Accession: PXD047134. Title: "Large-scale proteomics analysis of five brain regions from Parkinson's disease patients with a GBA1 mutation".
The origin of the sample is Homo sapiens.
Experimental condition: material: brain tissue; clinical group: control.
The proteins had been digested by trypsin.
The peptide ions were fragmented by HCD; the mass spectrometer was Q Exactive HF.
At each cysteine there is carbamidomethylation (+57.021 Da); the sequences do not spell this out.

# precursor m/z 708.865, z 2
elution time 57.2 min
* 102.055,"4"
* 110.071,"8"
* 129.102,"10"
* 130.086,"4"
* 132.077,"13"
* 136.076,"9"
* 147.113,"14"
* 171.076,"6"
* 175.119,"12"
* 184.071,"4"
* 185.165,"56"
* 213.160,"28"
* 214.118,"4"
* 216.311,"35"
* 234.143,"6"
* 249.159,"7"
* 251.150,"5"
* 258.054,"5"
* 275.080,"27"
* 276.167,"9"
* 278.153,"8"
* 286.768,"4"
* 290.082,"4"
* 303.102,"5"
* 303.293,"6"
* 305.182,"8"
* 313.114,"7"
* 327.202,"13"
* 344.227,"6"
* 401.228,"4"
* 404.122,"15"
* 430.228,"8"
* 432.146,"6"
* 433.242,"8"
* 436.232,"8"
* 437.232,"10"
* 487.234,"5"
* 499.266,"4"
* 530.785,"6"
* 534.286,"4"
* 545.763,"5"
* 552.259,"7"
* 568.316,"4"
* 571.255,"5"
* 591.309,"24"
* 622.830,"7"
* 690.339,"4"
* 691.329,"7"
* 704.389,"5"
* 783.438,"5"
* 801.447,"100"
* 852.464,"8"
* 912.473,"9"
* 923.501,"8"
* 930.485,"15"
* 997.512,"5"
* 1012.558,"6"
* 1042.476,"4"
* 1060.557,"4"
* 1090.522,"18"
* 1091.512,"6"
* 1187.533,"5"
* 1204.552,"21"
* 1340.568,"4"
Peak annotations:
immonium E 102.06
y1-18 129.10
y1-17 130.09
y1 147.11
a2 185.17
b2 213.16
VN internal 214.12
y2 234.14
NC internal 275.08
CE internal 290.08
y3 305.18
b3 327.20
y8^2 401.23
NCE internal 404.12
y4 433.24
b4 487.23
y5 534.29
y10^2 545.76
y6 591.31
y7 704.39
y8-18 783.44
y8 801.45
y9-18 912.47
y9 930.49
y10 1090.52
y11-17 1187.53
y11 1204.55
Sequence: LVNCEPIGTQASK (prob. 99%)
Mods: only the fixed ones | Elemental formula: C59H101N17O21S | Explained intensity: 61% | From protein: Dystonin (DST, Q03001) | Protein positions: 5524-5536 | Protein's organism: Homo sapiens | Neutral mass: 1415.715 Da | Residues whose order the peaks leave open: L1-V2